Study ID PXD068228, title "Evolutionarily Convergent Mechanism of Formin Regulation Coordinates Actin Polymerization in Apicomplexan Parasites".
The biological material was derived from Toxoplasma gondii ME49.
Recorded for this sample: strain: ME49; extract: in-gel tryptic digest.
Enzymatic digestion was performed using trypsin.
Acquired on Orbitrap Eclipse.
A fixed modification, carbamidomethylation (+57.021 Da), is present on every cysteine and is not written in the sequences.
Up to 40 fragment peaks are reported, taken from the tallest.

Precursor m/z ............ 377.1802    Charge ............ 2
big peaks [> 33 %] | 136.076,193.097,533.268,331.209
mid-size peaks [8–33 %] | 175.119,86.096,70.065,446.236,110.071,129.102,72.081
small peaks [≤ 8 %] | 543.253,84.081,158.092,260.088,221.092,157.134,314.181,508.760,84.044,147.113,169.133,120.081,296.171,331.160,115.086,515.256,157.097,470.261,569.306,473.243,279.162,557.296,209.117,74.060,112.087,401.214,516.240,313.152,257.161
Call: GYSDGVR, near certain
Cleavages seen: 4 of 6 | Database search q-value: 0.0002 | Source protein: Uncharacterized protein (TGME49_286600, S8FBH9) | Stretches of unproven order: G1-Y2, G5-V6
Matched peaks:
Imm-Y 136.076
a2 193.097
y5 533.268
y3 331.209
y1 175.119
y4 446.236
internal GV-CO 129.102
Imm-V 72.081
y1-NH3 158.092
internal SDG 260.088
b2 221.092
y3-NH3 314.181
y5-H2O 515.256
internal GV 157.097
Imm-R-NH3 112.087
y5-NH3 516.240
y2-NH3 257.161